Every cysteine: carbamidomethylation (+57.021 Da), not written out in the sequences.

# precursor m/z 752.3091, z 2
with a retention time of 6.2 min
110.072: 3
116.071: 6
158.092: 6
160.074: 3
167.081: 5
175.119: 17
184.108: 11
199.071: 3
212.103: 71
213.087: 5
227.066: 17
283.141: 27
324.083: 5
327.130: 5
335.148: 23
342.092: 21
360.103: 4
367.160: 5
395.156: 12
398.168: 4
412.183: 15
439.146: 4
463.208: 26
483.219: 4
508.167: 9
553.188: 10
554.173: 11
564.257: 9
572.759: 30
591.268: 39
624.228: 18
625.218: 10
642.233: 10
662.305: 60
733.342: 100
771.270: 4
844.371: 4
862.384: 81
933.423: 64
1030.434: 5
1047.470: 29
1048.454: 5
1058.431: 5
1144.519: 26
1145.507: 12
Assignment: EDDPNAEAAQQCR
Assignment confidence: 99%
Alternative assignments: none found
Mods: only the fixed ones; Calculated monoisotopic mass: 1502.6056 Da; Mass error: -1.3 ppm; Backbone bonds with an ion: 10 of 12; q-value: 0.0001; Protein match: Lipoprotein (MXAN_2660, Q1D8Z4); Position in protein: 591-603; Organism: Myxococcus xanthus; Neutral mass: 1502.604 Da; Order not shown by the fragments: E1-D3
Peak identities: 175.119 is y1 | 335.148 is y2 | 463.208 is y3 | 591.268 is y4 | 662.305 is y5 | 733.342 is y6 | 862.384 is y7 | 933.423 is y8 | 1047.470 is y9 | 1144.519 is y10 | 572.759 is y10++ | 360.103 is b3 | 642.233 is b6 | 158.092 is y1-NH3 | 844.371 is y7-H2O | 1030.434 is y9-NH3 | 227.066 is b2-H2O | 342.092 is b3-H2O | 439.146 is b4-H2O | 553.188 is b5-H2O | 554.173 is b5-NH3 | 624.228 is b6-H2O | 184.108 is PN-CO internal | 212.103 is PN internal | 213.087 is DP internal | 283.141 is PNA internal | 327.130 is DPN internal | 398.168 is DPNA internal | 412.183 is PNAE internal | 483.219 is PNAEA internal

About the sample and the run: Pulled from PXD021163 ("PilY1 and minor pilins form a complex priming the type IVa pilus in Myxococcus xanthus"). This sample is of Myxococcus xanthus DK 1622 origin. Proteins were proteolysed with trypsin. MS used: Q Exactive.